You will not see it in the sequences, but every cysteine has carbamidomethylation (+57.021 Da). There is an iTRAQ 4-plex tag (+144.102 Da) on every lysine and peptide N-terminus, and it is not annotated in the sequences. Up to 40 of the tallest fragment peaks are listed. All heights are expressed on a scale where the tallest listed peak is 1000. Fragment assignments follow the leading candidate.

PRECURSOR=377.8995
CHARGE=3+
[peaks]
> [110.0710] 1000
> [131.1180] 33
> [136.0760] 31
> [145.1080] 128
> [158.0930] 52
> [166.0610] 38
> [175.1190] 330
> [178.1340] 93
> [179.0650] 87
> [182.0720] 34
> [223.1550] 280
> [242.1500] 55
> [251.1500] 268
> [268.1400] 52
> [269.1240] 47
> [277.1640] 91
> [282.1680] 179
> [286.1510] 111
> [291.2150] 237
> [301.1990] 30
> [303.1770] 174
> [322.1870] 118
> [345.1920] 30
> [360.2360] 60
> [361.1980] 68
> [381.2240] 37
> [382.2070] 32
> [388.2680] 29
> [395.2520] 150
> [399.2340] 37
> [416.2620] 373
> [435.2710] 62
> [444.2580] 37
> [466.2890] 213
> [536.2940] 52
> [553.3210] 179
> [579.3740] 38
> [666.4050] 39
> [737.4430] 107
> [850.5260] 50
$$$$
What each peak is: 175.1190 is y1 | 303.1770 is y2 | 416.2620 is y3 | 553.3210 is y4 | 277.1640 is y4 2+ | 666.4050 is y5 | 737.4430 is y6 | 850.5260 is y7 | 282.1680 is b1 | 395.2520 is b2 | 466.2890 is b3 | 579.3740 is b4 | 158.0930 is y1-NH3 | 286.1510 is y2-NH3 | 399.2340 is y3-NH3 | 536.2940 is y4-NH3 | 223.1550 is int. IH-CO | 242.1500 is int. LQ | 251.1500 is int. IH | 322.1870 is int. AIH | 435.2710 is int. LAIH | 110.0710 is imm. H | 145.1080 is intact tag
Best hit: HLAIHLQR - 99%
Modifications: only the fixed ones
Share of listed intensity explained: 81%
Bonds covered: 7 of 7
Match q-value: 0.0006

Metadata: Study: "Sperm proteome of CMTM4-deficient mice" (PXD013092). Derived from Mus musculus. The sample: material: sperm; itraq mix: Cmtm4 knockout and wild type. The peptides come from proteins digested with trypsin. MS instrument: Q Exactive.